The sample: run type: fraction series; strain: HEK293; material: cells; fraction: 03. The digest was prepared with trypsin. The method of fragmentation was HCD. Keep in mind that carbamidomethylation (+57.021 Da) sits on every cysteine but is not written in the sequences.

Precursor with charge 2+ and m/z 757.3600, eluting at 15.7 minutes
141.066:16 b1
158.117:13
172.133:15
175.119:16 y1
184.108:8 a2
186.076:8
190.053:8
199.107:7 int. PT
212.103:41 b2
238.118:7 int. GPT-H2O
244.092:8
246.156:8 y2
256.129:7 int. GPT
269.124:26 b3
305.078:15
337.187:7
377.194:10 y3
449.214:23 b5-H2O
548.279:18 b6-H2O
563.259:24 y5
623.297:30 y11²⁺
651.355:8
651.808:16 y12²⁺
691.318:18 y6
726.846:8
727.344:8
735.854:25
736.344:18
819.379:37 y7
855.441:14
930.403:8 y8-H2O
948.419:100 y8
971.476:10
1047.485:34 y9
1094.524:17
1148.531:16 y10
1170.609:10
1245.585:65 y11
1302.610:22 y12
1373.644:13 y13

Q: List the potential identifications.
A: {"[Carbamyl]-PAGPTVEQQGEMAR": "99%"}

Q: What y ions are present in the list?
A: y1, y2, y3, y5, y6, y7, y8, y9, y10, y11, y12 and y13.

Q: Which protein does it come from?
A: Delta-1-pyrroline-5-carboxylate synthase (ALDH18A1, P54886), residues 358 to 371.

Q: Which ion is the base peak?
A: Peak at m/z 948.419, assigned y8: the last 8 residues (EQQGEMAR), charge 1+.

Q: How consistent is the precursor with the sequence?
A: The calculated m/z equals 757.3568; accordingly, the error equals +4.2 ppm.